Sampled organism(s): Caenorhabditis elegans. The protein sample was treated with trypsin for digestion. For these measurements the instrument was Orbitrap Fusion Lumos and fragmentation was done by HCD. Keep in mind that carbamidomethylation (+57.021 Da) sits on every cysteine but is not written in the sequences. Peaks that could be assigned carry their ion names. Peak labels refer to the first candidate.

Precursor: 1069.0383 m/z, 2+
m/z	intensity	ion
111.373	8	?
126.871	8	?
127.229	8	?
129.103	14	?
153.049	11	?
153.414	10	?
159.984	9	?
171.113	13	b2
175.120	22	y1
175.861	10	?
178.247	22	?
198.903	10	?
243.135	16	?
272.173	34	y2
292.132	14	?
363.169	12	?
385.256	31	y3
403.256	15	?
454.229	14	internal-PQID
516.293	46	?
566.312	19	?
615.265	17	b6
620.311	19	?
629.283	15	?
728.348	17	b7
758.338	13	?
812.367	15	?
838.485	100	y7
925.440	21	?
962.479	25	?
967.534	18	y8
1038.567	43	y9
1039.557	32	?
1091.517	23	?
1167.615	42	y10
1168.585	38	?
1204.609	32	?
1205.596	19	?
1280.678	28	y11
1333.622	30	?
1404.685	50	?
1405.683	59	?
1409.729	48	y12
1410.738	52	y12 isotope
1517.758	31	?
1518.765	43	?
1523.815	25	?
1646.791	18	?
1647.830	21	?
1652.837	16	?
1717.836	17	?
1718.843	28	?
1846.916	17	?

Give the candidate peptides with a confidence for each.
#1 AVEDAEIELEAEPQIDIPR [confident]

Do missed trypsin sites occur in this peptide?
No missed sites.

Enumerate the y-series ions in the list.
y1, y2, y3, y7, y8, y9, y10, y11 and y12.

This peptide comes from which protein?
FERM domain-containing protein (tln-1, G5EGK1), residues 539 to 557.